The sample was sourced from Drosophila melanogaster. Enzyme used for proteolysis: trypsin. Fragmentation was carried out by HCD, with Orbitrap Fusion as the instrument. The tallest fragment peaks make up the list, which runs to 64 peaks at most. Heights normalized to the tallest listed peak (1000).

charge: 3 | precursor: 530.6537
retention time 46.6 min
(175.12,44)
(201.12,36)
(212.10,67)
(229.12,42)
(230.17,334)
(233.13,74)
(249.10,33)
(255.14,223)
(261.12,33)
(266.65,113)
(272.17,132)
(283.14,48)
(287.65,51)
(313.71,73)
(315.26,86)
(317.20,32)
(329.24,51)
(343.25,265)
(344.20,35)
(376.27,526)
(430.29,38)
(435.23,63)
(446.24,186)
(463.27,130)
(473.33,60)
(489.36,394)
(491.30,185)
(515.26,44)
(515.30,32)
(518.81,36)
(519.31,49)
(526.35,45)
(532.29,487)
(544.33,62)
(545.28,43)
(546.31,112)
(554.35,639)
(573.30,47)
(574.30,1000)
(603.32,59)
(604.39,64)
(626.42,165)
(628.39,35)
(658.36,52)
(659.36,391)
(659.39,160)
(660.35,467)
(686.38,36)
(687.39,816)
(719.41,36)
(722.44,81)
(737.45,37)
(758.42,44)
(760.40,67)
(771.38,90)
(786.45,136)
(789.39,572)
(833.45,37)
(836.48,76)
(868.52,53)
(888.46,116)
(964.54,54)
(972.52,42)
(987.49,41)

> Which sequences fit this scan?
(tmt)-LPNPANQHLK(tmt)
Probability: 99%
Runners-up: none

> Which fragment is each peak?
{"cleaved tag": 230.17, "internal NPA": 283.14, "y3^2": 313.71, "a1": 315.26, "b1": 343.25, "y1": 376.27, "y2": 489.36, "y7^2": 518.81, "a3": 526.35, "b3": 554.35, "y3": 626.42, "b5": 722.44, "y4-NH3": 737.45, "b6": 836.48, "y5": 868.52, "b7": 964.54}

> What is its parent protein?
Chitinase-like protein Idgf4 (Idgf4, Q9W303), residues 346 to 355.

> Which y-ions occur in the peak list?
y1, y2, y3, y5 and y7.